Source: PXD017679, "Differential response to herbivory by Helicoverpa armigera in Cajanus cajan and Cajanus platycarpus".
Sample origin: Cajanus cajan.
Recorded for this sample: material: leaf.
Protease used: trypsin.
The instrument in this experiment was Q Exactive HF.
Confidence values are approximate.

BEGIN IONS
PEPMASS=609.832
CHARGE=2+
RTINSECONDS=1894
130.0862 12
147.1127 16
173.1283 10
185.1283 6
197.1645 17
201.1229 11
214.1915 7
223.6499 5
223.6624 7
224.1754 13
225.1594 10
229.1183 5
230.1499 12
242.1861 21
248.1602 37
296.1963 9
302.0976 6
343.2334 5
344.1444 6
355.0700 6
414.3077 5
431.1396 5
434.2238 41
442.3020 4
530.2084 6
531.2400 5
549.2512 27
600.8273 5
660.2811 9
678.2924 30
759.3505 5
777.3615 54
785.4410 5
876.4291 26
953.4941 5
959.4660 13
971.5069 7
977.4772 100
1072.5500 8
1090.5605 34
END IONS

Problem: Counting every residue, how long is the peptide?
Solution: Length: 11 residues.

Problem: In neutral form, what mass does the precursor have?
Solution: Neutral mass = 2 × (m/z − 1.00728) = 1217.649 Da.

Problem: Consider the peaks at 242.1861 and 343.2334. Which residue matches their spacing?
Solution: Between the peaks lies a gap of 101.0473, matching threonine (T), for which the residue mass is 101.0477.

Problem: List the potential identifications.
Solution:
- KLTVVEDGETK, probability 0.99

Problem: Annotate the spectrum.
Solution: y1 147.1127, y2 248.1602, y4 434.2238, y5 549.2512, y6 678.2924, y7 777.3615, y8 876.4291, y9 977.4772, y10 1090.5605, b2 242.1861, b3 343.2334, b4 442.3020, b7 785.4410, b9 971.5069, b10 1072.5500, y1-NH3 130.0862, y2-H2O 230.1499, y5-H2O 531.2400, y6-H2O 660.2811, y7-H2O 759.3505, y9-H2O 959.4660, b2-H2O 224.1754, b2-NH3 225.1594, b9-H2O 953.4941, a2 214.1915, a4 414.3077, precursor-H2O^2+ 600.8273, internal TV-CO 173.1283, internal TV 201.1229, internal VE 229.1183, internal EDG 302.0976, internal VED 344.1444, internal EDGE 431.1396

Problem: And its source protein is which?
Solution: Stress-induced protein SAM22 (KK1_004210, A0A151SSV3), residues 55 to 65.

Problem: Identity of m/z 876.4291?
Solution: The peak at m/z 876.4291 comes from y8, that is, the last 8 residues (VVEDGETK), charge 1+.

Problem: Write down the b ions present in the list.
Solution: b2, b3, b4, b7, b9 and b10.

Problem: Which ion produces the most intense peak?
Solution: What appears at m/z 977.4772 is y9, namely the last 9 residues (TVVEDGETK), charge 1+.